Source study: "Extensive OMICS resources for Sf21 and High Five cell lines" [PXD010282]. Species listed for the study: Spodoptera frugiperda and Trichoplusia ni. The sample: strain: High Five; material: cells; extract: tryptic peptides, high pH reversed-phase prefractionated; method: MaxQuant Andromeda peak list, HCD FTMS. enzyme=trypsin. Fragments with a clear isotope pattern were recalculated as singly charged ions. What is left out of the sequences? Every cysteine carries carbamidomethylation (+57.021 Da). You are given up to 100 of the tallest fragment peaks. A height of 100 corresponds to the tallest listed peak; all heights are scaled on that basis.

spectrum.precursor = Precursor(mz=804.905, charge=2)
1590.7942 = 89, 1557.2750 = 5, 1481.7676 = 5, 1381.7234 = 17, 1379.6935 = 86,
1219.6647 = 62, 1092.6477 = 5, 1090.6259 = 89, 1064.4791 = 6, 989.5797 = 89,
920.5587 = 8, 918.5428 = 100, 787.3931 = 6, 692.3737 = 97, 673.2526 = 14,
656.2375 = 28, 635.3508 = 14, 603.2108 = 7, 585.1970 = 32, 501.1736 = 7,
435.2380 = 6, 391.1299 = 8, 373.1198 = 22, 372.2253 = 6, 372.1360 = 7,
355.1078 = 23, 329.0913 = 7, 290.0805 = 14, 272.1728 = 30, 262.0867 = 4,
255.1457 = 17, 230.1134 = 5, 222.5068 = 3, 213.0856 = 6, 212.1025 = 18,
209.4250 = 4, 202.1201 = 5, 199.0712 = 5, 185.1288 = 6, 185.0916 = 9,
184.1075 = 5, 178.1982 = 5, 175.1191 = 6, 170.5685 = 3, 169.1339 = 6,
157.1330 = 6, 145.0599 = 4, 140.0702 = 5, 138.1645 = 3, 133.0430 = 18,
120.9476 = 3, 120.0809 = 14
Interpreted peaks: 918.5428 is y8+ | 692.3737 is y6+ | 989.5797 is y9+ | 1090.6259 is y10+ | 1379.6935 is y12+ | 1219.6647 is y11+ | 272.1728 is y2+ | 373.1198 is b3-NH3+ | 212.1025 is b2-H2O+ | 133.0430 is immonium C(cam) | 255.1457 is y2-NH3+ | 290.0805 is int CE | 635.3508 is y5+ | 391.1299 is int TCE | 372.1360 is b3-H2O+ | 603.2108 is b5-NH3+ | 501.1736 is b4-H2O+ | 435.2380 is y3+ | 213.0856 is b2-NH3+ | 175.1191 is y1+ | 185.1288 is int AI | 157.1330 is int AI-CO | 230.1134 is b2+ | 202.1201 is a2+ | 145.0599 is int GS | 262.0867 is int TC
Top hit: QTCETAILGSLYPR, probability 99%
Matched intensity: 70% | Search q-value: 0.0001 | From protein: Exosome complex component RRP46 (LOC113504955, A0A7E5WSY7) | Measured neutral mass: 1607.795 Da